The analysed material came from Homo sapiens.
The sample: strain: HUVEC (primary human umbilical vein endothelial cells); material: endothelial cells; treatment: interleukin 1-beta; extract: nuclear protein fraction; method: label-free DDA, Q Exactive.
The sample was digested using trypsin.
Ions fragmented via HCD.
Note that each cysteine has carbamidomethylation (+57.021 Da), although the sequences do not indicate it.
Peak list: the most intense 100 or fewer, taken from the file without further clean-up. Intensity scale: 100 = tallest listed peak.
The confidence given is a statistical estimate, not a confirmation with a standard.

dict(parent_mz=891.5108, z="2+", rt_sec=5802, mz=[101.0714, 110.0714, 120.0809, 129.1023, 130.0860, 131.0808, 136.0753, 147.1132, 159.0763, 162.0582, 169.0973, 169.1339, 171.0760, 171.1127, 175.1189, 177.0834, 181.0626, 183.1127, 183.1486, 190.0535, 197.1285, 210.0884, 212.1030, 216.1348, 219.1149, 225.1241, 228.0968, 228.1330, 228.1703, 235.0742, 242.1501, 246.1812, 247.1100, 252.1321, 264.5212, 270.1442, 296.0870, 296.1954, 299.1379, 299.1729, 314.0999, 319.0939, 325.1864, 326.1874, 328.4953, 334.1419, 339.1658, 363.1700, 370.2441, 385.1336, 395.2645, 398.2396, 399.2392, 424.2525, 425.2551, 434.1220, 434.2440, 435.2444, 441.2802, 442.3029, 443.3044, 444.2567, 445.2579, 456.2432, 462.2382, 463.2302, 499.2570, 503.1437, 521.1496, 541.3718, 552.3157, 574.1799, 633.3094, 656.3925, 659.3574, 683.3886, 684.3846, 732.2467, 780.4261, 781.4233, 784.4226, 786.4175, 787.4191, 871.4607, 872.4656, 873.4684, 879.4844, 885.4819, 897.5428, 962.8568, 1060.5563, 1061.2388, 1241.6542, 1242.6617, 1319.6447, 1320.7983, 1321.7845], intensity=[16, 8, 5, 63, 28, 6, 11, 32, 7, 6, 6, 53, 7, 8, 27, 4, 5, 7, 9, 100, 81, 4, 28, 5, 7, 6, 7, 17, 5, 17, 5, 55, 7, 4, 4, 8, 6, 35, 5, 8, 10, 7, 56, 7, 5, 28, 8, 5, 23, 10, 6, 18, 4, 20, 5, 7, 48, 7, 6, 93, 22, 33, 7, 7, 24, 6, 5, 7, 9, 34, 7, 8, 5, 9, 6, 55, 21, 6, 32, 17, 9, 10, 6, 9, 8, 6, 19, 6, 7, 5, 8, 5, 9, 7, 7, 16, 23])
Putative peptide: KSM[+15.9949]VPVQVQLDVPVVK (0.99)
Chemical formula: C80H140N20O23S
Mass error: -2.8 ppm
Share of listed intensity explained: 45%
Backbone bonds with an ion: 10 of 15
Protein match: Regulator of chromosome condensation (RCC1, P18754)
Residues: 161-176
Precursor neutral mass: 1781.007 Da
Order not fixed by the main ion series: K1-S2, P5-Q7, Q9-L10, P13-V14
Marked peaks: y1 (147.1132); y2 (246.1812); y4 (442.3029); y5 (541.3718); y6 (656.3925); y8 (897.5428); y12 (1320.7983); b2 (216.1348); b3 (363.1700); b4 (462.2382); b7 (786.4175); b8 (885.4819); b11 (1241.6542); y1-H2O (129.1023); y1-NH3 (130.0860); y2-H2O (228.1703); b3-CH4SO (299.1729); b4-CH4SO (398.2396); b8-H2O++ (434.2440); VPV internal (296.1954); PVQ internal (325.1864); SM[+15.9949]V internal (334.1419); VPVV internal (395.2645); VPVQ internal (424.2525); VQLD internal (456.2432); PVQVQ internal (552.3157); Q immonium (101.0714); PVQ internal isotope (326.1874); b4-CH4SO isotope (399.2392); VPVQ internal isotope (425.2551); y4 isotope (443.3044); b7 isotope (787.4191); b11 isotope (1242.6617)